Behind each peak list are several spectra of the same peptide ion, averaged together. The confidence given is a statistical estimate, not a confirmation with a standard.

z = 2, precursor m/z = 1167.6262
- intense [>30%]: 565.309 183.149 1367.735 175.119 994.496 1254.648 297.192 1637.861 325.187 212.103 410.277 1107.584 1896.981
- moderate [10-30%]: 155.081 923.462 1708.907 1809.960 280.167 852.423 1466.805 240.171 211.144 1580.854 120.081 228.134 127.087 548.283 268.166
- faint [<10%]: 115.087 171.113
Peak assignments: 175.119 is y1 +R; 565.309 is y4 +NYL; 852.423 is y7 +TAD; 923.462 is y8 +A; 994.496 is y9 +A; 1107.584 is y10 +I; 1254.648 is y11 +F; 1367.735 is y12 +L; 1466.805 is y13 +V; 1580.854 is y14 +N; 1637.861 is y15 +G; 1708.907 is y16 +A; 1809.960 is y17 +T; 1896.981 is y18 +S; 171.113 is b2 +LG; 228.134 is b3 +G; 325.187 is b4 +P; 548.283 is y4-NH3; 297.192 is a4; 127.087 is int(GP-CO); 155.081 is int(GP); 183.149 is int(PI-CO); 211.144 is int(PI); 212.103 is int(GGP); 268.166 is int(GPI); 120.081 is immonium F
Rank 1: LGGPISTAGNVLFIAATADNYLR
P(correct): 0.99
Mods: none; Molecular formula: C105H168N28O32; Monoisotopic mass: 2333.2379 Da; Source protein: Quinoprotein glucose dehydrogenase (gcd, P15877); Position in protein: 712-734; Organism: Escherichia coli; Stretches of unproven order: L1-G2, T17-D19, N20-L22

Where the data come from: Source species: Escherichia coli. Fragment ions were generated by HCD.